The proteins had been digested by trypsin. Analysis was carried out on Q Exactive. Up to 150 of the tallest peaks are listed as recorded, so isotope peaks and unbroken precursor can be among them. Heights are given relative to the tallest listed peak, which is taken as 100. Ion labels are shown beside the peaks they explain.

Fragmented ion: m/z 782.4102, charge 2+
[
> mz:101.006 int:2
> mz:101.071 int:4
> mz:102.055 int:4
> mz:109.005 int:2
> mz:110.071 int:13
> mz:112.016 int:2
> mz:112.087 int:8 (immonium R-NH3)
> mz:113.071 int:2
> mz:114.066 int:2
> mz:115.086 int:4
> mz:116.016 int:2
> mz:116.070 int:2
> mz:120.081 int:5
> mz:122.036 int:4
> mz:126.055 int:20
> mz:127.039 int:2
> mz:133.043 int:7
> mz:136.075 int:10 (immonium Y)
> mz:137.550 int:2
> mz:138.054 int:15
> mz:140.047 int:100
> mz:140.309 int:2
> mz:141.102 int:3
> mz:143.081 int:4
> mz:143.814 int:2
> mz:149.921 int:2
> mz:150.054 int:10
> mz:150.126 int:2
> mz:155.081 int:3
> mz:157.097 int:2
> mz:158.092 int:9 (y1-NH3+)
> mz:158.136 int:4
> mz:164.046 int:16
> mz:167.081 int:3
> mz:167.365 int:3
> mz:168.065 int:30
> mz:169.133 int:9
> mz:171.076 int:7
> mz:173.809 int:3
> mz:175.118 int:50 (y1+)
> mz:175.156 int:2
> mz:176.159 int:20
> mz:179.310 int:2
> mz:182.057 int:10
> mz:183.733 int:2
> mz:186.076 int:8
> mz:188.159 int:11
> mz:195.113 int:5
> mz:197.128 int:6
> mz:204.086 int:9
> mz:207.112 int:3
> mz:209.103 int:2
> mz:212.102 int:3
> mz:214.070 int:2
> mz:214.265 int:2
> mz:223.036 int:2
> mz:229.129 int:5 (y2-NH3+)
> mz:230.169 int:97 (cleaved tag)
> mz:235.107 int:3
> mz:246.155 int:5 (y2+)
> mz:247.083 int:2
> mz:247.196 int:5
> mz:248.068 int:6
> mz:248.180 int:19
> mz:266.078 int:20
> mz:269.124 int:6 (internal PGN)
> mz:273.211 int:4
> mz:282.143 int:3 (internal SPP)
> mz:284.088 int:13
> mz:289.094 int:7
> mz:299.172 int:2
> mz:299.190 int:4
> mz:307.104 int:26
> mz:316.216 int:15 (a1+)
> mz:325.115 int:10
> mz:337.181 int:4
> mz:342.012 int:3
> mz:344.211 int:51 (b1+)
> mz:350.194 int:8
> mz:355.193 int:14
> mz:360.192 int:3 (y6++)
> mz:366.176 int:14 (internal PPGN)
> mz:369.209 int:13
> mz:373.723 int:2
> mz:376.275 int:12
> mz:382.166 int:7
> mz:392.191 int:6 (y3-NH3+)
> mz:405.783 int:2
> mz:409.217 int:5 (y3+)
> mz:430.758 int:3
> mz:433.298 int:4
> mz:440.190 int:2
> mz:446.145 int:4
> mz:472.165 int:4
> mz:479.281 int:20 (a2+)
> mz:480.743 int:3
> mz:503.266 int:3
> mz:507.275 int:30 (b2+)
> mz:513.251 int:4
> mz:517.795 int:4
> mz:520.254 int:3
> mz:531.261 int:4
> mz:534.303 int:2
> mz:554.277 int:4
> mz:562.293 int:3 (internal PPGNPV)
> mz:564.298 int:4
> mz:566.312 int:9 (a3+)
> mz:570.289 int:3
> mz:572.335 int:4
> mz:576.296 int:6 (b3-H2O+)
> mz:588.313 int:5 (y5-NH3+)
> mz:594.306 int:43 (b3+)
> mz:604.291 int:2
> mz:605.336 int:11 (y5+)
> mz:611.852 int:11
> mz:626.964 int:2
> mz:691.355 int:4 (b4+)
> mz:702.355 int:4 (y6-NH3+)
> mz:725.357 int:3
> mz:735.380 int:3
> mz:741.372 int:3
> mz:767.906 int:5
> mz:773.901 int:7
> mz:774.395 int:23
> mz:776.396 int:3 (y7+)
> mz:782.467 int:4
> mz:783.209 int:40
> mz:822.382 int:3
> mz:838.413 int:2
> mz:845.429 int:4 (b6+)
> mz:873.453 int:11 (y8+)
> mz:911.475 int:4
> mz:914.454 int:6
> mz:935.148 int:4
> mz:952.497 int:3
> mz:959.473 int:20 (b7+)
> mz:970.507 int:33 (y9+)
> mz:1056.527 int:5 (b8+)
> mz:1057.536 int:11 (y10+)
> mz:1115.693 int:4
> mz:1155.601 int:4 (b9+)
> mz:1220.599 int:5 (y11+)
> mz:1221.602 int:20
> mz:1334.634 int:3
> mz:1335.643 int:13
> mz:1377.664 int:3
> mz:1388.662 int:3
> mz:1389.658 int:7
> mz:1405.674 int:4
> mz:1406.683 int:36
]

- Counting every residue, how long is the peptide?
  It contains 12 residues.

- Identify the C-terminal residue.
  That is arginine (R).

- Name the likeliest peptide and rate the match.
  [TMT6plex]-NYSPPGNPVYAR (firm, 99%)

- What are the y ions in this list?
  y1, y2, y3, y5, y6, y7, y8, y9, y10 and y11.

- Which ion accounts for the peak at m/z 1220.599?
  Ion y11+ is the peak at m/z 1220.599: the last 11 residues (YSPPGNPVYAR), charge 1+.

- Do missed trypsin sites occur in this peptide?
  Missed sites: 0.

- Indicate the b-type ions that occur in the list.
  b1, b2, b3, b4, b6, b7, b8 and b9.